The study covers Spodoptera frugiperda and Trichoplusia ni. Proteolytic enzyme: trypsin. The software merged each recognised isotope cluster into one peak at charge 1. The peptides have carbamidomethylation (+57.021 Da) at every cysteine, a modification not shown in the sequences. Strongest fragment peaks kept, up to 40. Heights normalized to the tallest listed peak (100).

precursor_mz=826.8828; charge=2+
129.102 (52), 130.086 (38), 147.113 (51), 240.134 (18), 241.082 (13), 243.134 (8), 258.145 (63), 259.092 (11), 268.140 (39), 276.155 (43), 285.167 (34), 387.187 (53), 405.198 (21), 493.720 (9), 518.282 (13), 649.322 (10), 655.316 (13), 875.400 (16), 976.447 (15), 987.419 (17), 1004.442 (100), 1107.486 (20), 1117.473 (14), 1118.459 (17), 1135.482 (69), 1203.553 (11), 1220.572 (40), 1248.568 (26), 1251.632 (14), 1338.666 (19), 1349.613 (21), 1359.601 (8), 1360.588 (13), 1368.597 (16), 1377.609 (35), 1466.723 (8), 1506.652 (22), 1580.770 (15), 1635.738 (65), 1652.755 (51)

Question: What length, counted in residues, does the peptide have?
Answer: It has 14 residues.

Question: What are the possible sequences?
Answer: QRPGSEYGEMIEEK
Confidence: confident

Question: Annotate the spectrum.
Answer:
y1	147.113
y2	276.155
y3	405.198
y4	518.282
y5	649.322
y12	1368.597
b2	285.167
b6	655.316
b8	875.400
b9	1004.442
b10	1135.482
b11	1248.568
b12	1377.609
b13	1506.652
y1-H2O	129.102
y1-NH3	130.086
y2-H2O	258.145
y3-H2O	387.187
b2-NH3	268.140
b9-NH3	987.419
b9-H2O(2+)	493.720
b10-H2O	1117.473
b10-NH3	1118.459
b12-H2O	1359.601
b12-NH3	1360.588
a9	976.447
a10	1107.486
a11	1220.572
a12	1349.613
prec	1652.755
int. EE-H2O	241.082
int. IE	243.134
int. EE	259.092